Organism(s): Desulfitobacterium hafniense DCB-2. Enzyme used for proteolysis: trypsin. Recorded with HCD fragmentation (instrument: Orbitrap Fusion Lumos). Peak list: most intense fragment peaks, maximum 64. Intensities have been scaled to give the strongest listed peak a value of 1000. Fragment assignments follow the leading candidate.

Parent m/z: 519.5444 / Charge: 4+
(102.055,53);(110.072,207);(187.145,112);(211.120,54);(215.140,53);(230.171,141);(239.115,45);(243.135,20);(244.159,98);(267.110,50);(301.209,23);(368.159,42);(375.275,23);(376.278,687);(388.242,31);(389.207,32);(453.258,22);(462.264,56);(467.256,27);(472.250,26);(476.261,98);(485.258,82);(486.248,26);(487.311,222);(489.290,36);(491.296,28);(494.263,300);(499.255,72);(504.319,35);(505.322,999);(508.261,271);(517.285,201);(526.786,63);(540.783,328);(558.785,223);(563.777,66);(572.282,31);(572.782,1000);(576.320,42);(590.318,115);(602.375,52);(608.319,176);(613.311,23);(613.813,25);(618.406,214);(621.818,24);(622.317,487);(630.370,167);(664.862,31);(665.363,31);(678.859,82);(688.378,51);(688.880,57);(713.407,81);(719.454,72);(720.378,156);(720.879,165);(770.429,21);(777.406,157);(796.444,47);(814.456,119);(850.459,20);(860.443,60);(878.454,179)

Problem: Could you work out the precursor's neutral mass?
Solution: Subtract 1.00728 from the m/z and multiply the result by 4: 2074.148 Da.

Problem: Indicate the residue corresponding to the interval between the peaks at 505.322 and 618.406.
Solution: The residue mass of leucine or isoleucine (L/I) is 113.084, which matches the gap of 113.084.

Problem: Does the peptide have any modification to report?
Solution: Yes, specifically a TMT 6/10/11-plex tag on the N-terminus, oxidation on M5 and a TMT 6/10/11-plex tag on K14.

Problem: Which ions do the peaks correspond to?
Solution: 376.278 y1, 505.322 y2, 618.406 y3, 719.454 y4, 301.209 b1, 388.242 b2, 517.285 b3, 630.370 b4, 777.406 b5, 878.454 b6, 508.261 b7++, 572.782 b8++, 622.317 b9++, 678.859 b10++, 487.311 y2-H2O, 244.159 y2-H2O++, 713.407 b5-CH4SO, 814.456 b6-CH4SO, 860.443 b6-H2O, 499.255 b7-H2O++, 563.777 b8-H2O++, 613.311 b9-H2O++, 720.378 b11-H2O++, 489.290 a3, 602.375 a4, 850.459 a6, 187.145 IT-CO internal, 211.120 TH-CO internal, 215.140 IT internal, 239.115 TH internal, 243.135 EI internal, 267.110 HE internal, 368.159 THE internal, 102.055 Imm-E, 110.072 Imm-H, 230.171 cleaved tag, 613.813 b9-H2O++ isotope, 720.879 b11-H2O++ isotope

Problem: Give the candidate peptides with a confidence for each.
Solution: [TMT6plex]-ASEIM[Oxidation]THEVITLEK[TMT6plex] (secure, 99%)